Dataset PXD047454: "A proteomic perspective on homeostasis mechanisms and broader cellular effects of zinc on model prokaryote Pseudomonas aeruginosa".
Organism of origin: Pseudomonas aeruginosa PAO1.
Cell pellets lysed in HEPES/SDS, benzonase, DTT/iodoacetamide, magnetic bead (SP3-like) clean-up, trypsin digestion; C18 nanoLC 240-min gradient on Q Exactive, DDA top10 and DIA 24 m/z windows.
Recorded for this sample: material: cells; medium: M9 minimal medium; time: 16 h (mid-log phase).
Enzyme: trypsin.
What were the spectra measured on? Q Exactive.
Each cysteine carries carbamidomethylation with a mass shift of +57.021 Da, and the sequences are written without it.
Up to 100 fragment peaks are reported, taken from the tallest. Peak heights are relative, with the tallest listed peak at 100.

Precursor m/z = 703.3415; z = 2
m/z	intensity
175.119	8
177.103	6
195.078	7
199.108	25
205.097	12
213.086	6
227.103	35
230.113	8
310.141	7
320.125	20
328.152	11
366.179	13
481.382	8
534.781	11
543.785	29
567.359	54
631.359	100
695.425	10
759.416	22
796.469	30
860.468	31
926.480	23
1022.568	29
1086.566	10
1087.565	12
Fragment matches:
mz,ion
175.119,y_1 +R
631.359,y_5
759.416,y_6 +Q
860.468,y_7 +T
1086.566,y_9 +PE
543.785,y_9(2+)
205.097,b_2 +FG
320.125,b_3 +D
567.359,y_5-64
695.425,y_6-64
796.469,y_7-64
1022.568,y_9-64
534.781,y_9-18(2+)
177.103,a_2
199.108,internal PE-28
213.086,internal DP
227.103,internal PE
230.113,internal TQ
310.141,internal PET-18
328.152,internal PET
1087.565,y_9 13C
Assignment: FGDPETQPIM[Oxidation]VR (almost certain, 99%)
Modified residues: oxidation on M10
Monoisotopic mass: 1404.6708 Da
Precursor mass error: -1.6 ppm
Bonds covered: 6 of 11
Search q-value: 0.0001
Source protein: Phosphoribosylamine--glycine ligase (purD, Q9HUV8)
Residues: 290-301
Species: Pseudomonas aeruginosa
Neutral mass: 1404.668 Da
Order taken from the database: F1-G2, P4-E5, P8-V11